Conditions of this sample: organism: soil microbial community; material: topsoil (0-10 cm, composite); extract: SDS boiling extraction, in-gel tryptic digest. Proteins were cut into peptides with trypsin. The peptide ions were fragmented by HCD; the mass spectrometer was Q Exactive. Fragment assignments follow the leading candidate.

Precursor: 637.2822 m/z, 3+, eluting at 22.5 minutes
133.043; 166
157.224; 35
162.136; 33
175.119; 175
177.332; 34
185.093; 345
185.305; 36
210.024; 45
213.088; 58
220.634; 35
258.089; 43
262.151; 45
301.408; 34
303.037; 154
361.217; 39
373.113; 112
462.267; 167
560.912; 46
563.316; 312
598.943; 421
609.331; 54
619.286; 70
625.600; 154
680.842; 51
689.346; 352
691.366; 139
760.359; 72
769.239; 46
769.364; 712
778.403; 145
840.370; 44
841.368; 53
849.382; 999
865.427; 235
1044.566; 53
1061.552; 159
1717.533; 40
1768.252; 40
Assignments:
mz,ion
133.043,imm. C(cam)
175.119,y1
185.093,a2
213.088,b2
258.089,int. PC(cam)
262.151,y2
361.217,y3
373.113,b3
462.267,y4
563.316,y5
609.331,y11(2+)
680.842,y12-NH3(2+)
689.346,y12(2+)
691.366,y6
760.359,y13-H2O(2+)
769.364,y13(2+)
778.403,y7
840.370,y14-H2O(2+)
849.382,y14(2+)
865.427,y8
1061.552,y10
Likeliest peptide: DPC(cam)C(cam)C(cam)RPVSSQTTVSR, probability 60%; else DPC(cam)C(cam)C(cam)RPVSSTQTVSR, probability 40%
Precursor neutral mass: 1908.825 Da